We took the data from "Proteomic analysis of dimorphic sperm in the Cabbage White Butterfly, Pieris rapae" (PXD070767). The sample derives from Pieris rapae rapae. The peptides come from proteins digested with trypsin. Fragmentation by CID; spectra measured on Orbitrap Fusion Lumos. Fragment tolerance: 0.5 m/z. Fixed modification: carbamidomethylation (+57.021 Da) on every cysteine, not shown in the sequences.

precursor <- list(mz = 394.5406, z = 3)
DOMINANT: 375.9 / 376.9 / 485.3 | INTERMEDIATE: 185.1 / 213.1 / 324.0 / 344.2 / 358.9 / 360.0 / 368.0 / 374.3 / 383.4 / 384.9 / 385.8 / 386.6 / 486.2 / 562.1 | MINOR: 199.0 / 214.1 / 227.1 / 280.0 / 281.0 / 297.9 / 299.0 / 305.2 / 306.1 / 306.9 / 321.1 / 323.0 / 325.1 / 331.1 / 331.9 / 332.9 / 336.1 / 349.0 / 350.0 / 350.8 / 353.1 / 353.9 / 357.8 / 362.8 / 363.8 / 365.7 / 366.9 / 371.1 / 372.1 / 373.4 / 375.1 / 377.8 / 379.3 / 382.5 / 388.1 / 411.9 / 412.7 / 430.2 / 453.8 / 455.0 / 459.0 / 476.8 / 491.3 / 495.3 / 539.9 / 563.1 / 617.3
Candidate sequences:
- VIPANPCAPSR (0.90)
Elemental formula: C50H84N16O15S
Precursor mass error: -1.9 ppm
Intensity explained: 41%
Cleavages seen: 4 of 10
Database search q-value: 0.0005
Measured neutral mass: 1180.600 Da
Order not shown by the fragments: V1-I2, P3-N5, P6-C7, P9-R11
Fragment annotation: 358.9 y3 | 430.2 y4 | 344.2 y6++ | 485.3 y9++ | 213.1 b2 | 376.9 b7++ | 185.1 a2 | 360.0 y3 isotope